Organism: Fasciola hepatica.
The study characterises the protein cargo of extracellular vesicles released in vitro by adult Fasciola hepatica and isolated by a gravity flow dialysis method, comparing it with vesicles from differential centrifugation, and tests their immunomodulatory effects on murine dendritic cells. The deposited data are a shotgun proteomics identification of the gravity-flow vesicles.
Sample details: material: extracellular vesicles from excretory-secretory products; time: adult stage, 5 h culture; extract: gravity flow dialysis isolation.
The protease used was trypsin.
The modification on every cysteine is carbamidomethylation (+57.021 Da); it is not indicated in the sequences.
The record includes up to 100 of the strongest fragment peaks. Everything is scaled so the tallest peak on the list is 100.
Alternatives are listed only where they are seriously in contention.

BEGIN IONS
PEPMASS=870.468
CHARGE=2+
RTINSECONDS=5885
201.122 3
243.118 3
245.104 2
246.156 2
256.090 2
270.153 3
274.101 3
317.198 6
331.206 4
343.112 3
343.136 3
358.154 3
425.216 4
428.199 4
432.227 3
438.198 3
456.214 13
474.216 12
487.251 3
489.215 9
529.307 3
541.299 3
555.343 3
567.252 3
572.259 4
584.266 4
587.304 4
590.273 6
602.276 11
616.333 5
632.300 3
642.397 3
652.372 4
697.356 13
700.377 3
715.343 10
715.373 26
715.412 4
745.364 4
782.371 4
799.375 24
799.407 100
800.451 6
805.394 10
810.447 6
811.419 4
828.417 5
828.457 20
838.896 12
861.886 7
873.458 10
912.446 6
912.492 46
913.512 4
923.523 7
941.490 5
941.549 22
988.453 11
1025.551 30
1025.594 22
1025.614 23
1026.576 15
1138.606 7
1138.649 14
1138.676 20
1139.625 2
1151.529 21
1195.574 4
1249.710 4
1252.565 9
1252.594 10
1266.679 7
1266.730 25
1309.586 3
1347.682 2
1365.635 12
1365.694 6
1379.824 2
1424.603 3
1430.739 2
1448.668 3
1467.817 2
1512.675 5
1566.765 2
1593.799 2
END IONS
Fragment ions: 201.122 = SL internal, 256.090 = b3-H2O, 274.101 = b3, 331.206 = y3, 456.214 = b5-H2O, 474.216 = b5, 584.266 = b6-H2O, 602.276 = b6, 697.356 = b7-H2O, 715.373 = b7, 782.371 = y7-NH3, 799.407 = y7, 800.451 = a8, 810.447 = b8-H2O, 811.419 = b8-NH3, 828.457 = b8, 912.492 = y8, 923.523 = b9-H2O, 941.549 = b9, 1025.594 = y9, 1138.649 = y10, 1249.710 = y11-NH3, 1266.730 = y11, 1379.824 = y12
Matches: {"DASSLQIIIPQNEVGR": "99%"}
Modifications: none
Intensity explained: 48%
Backbone bonds with an ion: 8 of 15
Protein: Rab GDP dissociation inhibitor (D915_001249, A0A4E0RG70)
Position in protein: 329-344
Observed mass: 1738.921 Da
Order not fixed by the main ion series: D1-S3, P10-E13, V14-R16